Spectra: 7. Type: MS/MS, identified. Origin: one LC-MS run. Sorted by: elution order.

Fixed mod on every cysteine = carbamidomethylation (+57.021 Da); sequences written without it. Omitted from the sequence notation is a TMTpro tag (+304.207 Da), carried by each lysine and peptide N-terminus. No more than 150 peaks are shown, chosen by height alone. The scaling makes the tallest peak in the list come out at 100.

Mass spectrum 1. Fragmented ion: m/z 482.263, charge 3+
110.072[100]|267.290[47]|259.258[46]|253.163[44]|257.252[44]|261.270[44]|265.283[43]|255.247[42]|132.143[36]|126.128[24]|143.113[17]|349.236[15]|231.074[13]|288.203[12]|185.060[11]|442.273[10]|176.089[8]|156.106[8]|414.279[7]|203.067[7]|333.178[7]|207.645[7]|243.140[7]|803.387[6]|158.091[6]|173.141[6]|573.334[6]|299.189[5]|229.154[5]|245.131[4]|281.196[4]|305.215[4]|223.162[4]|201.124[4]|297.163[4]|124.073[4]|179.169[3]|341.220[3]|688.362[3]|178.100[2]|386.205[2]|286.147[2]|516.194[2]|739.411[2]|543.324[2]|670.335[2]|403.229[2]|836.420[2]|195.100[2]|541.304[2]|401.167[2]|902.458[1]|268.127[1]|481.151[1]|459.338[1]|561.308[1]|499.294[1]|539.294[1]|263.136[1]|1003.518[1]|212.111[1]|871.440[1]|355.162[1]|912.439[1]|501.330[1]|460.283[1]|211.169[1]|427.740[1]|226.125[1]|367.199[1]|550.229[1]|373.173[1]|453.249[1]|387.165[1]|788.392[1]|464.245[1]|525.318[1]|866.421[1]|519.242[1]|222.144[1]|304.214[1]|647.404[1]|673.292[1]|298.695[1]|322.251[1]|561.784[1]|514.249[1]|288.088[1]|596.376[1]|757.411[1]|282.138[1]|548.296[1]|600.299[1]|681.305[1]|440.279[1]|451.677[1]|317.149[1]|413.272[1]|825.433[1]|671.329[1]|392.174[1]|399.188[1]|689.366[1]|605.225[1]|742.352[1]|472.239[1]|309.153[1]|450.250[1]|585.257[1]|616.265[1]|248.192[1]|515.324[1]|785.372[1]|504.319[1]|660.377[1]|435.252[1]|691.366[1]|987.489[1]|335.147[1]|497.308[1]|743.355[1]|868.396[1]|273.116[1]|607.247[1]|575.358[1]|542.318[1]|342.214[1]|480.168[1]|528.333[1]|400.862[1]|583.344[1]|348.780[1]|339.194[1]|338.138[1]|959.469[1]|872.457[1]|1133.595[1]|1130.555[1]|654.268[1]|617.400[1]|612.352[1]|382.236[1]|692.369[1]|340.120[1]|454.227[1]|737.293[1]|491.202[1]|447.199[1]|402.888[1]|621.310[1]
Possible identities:
#1 HTVDDGLDIR, probability 0.99
Formula: C55[13C]7H102N16[15N]2O21
What each peak is:
ion	m/z
H immonium	110.072
reporter	126.128
reporter	132.143
y1-NH3	158.091
y2	288.203
tag ion	305.215
y3-NH3	386.205
int. DDGL	401.167
y3	403.229
a1	414.279
b1	442.273
a2	515.324
b2	543.324
y5	573.334
y6-NH3	671.329
y6	688.362
y6 iso1	689.366
b4-H2O	739.411
b4	757.411
y7-H2O	785.372
y7	803.387
y8	902.458

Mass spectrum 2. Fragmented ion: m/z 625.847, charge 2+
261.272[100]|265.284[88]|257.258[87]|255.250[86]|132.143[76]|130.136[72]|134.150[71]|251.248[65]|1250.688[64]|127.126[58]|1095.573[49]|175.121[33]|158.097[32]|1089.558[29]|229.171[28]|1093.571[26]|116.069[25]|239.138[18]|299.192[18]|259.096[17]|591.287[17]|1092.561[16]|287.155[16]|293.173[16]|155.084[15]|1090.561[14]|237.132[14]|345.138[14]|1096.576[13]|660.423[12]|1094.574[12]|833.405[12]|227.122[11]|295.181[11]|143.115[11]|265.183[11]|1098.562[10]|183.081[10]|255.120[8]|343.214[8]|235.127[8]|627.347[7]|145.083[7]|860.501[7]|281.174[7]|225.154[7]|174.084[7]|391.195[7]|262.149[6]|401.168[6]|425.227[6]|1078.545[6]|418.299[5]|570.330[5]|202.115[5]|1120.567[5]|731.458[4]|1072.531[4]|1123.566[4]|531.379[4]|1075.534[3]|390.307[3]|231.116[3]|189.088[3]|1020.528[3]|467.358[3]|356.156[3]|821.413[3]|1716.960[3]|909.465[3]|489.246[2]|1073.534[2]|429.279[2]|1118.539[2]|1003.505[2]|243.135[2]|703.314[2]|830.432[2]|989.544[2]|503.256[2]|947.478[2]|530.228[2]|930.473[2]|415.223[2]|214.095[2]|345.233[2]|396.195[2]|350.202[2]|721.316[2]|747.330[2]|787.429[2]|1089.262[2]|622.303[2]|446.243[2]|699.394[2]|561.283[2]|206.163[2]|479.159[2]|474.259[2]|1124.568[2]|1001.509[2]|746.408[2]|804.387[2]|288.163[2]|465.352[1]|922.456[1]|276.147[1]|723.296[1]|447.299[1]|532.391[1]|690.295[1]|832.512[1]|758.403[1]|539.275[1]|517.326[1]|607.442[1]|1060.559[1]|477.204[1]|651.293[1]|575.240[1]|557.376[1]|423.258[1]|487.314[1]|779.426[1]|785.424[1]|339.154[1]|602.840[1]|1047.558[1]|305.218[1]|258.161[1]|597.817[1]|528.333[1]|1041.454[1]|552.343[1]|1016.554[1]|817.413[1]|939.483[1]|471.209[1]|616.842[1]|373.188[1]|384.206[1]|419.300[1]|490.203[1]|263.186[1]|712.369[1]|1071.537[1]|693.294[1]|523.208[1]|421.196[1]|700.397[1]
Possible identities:
#1 IIEAEESR, probability 0.90
Formula: C47[13C]7H92N12[15N]2O19
What each peak is:
ion	m/z
reporter	127.126
reporter	130.136
reporter	132.143
reporter	134.150
y1	175.121
y2	262.149
y3-H2O	373.188
a1	390.307
y3	391.195
b1	418.299
b1 iso1	419.300
b2	531.379
precursor-H2O++	616.842
b3	660.423
b4	731.458
a5	832.512
y7	833.405
b5	860.501
b6	989.544
precursor	1250.688

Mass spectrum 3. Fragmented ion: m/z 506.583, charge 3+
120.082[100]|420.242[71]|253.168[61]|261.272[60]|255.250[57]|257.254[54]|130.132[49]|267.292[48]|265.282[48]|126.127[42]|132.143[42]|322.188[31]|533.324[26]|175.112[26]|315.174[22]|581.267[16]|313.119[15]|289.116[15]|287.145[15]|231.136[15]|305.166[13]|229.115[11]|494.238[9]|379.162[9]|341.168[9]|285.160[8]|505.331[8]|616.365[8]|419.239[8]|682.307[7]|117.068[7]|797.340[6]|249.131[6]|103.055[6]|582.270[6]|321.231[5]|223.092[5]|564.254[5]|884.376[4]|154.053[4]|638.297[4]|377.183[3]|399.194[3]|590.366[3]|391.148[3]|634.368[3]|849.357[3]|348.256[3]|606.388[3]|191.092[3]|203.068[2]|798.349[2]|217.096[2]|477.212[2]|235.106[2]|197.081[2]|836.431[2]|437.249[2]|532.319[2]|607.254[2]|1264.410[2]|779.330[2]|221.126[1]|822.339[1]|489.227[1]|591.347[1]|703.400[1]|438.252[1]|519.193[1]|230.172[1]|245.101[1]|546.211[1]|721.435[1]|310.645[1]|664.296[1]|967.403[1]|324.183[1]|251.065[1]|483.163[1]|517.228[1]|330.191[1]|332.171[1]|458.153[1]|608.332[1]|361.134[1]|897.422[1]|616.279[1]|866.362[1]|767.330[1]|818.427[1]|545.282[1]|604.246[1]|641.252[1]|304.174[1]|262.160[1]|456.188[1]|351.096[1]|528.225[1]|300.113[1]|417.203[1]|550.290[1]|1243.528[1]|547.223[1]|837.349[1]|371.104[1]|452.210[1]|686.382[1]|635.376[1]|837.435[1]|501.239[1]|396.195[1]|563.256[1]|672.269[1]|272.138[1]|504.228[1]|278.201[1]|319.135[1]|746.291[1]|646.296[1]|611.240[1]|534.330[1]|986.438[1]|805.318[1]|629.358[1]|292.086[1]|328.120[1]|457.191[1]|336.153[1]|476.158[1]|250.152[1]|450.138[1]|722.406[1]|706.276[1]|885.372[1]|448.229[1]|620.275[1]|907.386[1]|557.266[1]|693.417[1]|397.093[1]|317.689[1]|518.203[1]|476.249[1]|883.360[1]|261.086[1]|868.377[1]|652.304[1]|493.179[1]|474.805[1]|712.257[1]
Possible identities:
#1 DITSDTSGDFR, probability 0.99
Formula: C57[13C]7H101N15[15N]2O25
What each peak is:
ion	m/z
F immonium	120.082
reporter	126.127
reporter	130.132
reporter	132.143
y2-H2O	304.174
y2-NH3	305.166
y2	322.188
int. DTSG	361.134
int. SDTS	391.148
b1	420.242
y4-NH3	477.212
y4	494.238
b2	533.324
b2 iso1	534.330
y5-H2O	563.256
y5	581.267
y5 iso1	582.270
a3	606.388
b3-H2O	616.365
b3	634.368
b3 iso1	635.376
y6-H2O	664.296
y6	682.307
b4-H2O	703.400
y7-H2O	779.330
y7	797.340
y7 iso1	798.349
b5-H2O	818.427
b5	836.431
b5 iso1	837.435
y8-H2O	866.362
y8	884.376
y8 iso1	885.372
y9-H2O	967.403

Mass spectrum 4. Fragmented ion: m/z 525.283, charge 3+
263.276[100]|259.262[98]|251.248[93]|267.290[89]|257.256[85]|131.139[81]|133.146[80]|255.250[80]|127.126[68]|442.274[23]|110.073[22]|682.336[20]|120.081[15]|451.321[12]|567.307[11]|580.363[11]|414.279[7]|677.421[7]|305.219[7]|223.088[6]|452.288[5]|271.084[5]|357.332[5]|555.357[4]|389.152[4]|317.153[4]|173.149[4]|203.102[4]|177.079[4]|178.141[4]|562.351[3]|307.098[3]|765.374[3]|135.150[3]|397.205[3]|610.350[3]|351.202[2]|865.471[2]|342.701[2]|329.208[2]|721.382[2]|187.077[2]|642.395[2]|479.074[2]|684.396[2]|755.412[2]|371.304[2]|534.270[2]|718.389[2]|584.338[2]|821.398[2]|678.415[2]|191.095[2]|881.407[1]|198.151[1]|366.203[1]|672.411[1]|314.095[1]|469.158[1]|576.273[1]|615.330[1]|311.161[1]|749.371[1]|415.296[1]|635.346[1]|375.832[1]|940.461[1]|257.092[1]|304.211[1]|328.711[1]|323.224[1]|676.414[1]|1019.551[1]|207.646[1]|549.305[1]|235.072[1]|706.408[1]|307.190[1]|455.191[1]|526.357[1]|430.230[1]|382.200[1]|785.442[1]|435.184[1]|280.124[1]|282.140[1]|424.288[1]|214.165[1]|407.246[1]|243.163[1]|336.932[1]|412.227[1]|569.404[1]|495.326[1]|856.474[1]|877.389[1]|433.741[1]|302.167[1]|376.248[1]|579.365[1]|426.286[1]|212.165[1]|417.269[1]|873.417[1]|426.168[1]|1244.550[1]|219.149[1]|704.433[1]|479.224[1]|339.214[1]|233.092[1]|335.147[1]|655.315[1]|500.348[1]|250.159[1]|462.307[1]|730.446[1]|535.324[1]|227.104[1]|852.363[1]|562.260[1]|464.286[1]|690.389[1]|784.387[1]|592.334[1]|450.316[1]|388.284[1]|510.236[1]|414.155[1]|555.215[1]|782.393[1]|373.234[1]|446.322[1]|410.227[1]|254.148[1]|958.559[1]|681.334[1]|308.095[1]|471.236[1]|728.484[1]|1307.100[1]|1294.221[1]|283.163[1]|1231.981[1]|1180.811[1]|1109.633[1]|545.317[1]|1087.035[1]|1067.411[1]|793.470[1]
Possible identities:
#1 FDDTNPEK, probability 0.90
Formula: C57[13C]14H110N12[15N]4O23
What each peak is:
ion	m/z
F immonium	120.081
reporter	127.126
reporter	131.139
reporter	133.146
reporter	135.150
y3++	339.214
a1	424.288
y1	451.321
b1	452.288
b2-H2O	549.305
y2-H2O	562.351
b2	567.307
y2	580.363
y3	677.421
b3	682.336
b4-H2O	765.374

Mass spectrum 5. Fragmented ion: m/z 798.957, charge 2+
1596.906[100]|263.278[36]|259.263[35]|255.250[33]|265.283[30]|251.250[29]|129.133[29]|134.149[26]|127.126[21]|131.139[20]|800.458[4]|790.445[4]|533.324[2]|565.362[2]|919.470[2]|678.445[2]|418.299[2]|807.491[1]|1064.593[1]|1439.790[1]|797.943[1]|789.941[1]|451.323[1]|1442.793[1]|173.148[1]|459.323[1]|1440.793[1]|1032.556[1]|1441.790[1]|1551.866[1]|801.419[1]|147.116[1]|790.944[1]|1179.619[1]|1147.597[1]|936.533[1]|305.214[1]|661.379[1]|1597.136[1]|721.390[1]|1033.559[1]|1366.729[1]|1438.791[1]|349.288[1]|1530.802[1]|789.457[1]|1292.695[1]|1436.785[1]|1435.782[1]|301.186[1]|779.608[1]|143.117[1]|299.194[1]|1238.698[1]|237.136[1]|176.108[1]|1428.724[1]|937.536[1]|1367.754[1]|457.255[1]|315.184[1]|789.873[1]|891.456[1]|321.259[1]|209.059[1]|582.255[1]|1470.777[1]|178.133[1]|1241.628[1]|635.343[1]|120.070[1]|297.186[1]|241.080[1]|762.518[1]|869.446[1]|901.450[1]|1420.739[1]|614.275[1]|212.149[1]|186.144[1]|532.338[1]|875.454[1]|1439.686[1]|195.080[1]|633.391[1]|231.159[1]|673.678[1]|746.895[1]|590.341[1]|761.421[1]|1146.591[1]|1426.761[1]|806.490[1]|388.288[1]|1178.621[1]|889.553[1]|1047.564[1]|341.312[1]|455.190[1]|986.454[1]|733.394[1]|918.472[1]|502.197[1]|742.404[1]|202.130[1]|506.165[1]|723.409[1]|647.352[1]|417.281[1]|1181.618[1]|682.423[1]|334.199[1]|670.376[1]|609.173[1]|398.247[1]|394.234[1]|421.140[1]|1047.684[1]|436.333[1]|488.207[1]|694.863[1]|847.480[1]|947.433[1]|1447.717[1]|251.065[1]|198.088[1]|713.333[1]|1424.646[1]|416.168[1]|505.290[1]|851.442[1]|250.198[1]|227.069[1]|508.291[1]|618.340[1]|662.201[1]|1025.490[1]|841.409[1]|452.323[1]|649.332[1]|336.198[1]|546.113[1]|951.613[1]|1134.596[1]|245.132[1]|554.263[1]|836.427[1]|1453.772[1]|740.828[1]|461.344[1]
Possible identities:
#1 IDQEELNK, probability 0.90
Formula: C57[13C]14H119N13[15N]4O23
What each peak is:
ion	m/z
reporter	127.126
reporter	129.133
reporter	131.139
reporter	134.149
tag ion	305.214
b1	418.299
y1	451.323
y1 iso1	452.323
b2	533.324
y2	565.362
a3	633.391
b3	661.379
y3	678.445
precursor-NH3++	790.445
precursor-NH3++ iso1	790.944
y4	807.491
b5-H2O	901.450
b5	919.470
y5	936.533
y5 iso1	937.536
b6	1032.556
b6 iso1	1033.559
y6-NH3	1047.564
y6	1064.593
b7	1146.591
y7	1179.619
precursor	1596.906

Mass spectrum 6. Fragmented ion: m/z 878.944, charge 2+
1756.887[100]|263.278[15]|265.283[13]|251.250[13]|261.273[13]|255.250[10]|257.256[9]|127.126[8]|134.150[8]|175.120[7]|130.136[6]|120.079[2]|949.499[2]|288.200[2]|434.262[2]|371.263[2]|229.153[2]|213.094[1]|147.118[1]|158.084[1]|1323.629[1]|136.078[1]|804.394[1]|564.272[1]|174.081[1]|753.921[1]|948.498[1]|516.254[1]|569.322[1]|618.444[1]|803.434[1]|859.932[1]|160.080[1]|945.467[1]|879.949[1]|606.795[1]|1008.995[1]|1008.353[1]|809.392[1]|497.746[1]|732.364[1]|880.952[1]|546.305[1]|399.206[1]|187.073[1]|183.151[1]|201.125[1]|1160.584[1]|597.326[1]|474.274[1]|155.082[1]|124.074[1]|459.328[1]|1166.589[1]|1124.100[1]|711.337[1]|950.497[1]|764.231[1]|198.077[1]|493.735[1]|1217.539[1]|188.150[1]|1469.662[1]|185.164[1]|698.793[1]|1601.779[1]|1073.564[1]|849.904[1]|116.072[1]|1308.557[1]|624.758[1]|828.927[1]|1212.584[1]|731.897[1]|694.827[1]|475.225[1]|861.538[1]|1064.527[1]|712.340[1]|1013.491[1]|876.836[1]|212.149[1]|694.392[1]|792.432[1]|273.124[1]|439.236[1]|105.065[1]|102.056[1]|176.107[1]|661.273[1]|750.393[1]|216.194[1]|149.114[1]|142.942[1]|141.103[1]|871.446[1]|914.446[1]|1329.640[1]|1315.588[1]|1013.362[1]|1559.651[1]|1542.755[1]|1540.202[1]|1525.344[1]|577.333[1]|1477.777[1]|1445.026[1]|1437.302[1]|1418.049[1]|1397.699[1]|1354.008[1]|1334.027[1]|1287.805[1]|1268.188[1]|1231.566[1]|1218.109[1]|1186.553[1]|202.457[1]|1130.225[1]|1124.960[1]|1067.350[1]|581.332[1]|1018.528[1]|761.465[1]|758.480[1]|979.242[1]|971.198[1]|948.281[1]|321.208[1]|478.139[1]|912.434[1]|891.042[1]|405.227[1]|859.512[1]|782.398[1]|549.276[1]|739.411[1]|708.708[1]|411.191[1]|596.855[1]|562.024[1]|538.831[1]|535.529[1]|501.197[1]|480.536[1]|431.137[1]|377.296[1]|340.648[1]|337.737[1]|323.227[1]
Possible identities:
#1 EYPDAQGFAADIR, probability 0.90
Formula: C72[13C]7H118N18[15N]2O25 | Taxon: Cricetulus griseus
What each peak is:
ion	m/z
E immonium	102.056
F immonium	120.079
reporter	127.126
reporter	130.136
reporter	134.150
Y immonium	136.078
y1	175.120
y2	288.200
b1	434.262
y8++	439.236
y4	474.274
a2	569.322
b2	597.326
y7-NH3	732.364
b4	809.392
y9	948.498
y11	1160.584
b8	1212.584
y12	1323.629
b11	1469.662
precursor	1756.887

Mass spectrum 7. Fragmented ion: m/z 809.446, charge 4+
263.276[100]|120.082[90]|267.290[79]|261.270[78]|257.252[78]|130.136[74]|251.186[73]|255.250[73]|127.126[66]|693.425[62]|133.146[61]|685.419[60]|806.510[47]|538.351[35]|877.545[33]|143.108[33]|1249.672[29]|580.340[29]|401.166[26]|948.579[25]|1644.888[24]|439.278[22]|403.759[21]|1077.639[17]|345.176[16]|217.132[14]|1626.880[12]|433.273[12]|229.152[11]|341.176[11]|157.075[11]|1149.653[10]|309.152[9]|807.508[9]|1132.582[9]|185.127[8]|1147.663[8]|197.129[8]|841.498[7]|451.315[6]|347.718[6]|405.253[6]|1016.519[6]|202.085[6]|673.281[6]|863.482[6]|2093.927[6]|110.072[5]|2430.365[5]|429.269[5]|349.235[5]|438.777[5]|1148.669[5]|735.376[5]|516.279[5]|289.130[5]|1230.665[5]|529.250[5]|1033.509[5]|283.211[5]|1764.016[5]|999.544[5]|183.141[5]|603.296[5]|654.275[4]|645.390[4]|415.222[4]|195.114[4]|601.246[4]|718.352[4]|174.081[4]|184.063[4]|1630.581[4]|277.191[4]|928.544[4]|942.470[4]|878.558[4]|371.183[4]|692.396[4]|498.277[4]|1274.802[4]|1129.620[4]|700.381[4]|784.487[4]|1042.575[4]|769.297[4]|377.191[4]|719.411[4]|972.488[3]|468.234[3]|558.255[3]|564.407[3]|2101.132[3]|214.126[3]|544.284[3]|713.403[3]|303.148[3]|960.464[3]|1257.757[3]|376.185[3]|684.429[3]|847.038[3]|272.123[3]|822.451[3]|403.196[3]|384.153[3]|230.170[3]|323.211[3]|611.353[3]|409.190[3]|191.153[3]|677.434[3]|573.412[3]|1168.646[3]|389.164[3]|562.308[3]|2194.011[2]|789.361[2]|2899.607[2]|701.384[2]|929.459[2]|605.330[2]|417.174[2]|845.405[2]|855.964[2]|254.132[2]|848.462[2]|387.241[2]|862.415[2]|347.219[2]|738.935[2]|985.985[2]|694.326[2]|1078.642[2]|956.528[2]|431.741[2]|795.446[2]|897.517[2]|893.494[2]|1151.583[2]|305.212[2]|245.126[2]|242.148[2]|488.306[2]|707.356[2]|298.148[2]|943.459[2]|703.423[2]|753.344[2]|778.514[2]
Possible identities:
#1 QFLLAAEAVDDIPFGITSNSGVFSK, probability 0.99
Formula: C136[13C]14H234N30[15N]4O44
What each peak is:
ion	m/z
F immonium	120.082
reporter	127.126
reporter	130.136
reporter	133.146
int. AAE	272.123
tag ion	305.212
int. AVDD	401.166
b1	433.273
y1	451.315
int. PFGIT	516.279
y2	538.351
b2	580.340
y3	685.419
b3	693.425
a4	778.514
y4	784.487
b4	806.510
b4 iso1	807.508
y5	841.498
b5	877.545
y6	928.544
b6	948.579
y7	1042.575
y8	1129.620
y9	1230.665
y13-H2O	1626.880
y13	1644.888

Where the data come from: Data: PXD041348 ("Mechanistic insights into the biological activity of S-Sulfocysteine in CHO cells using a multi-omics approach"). The sample was sourced from Cricetulus griseus. Conditions of this sample: run type: fraction series; strain: CHO-K1 GS; material: cells; extract: tryptic peptides, high pH reversed-phase fraction; fraction: fraction 1. Protein cleavage by trypsin. The measurements were made on timsTOF Pro.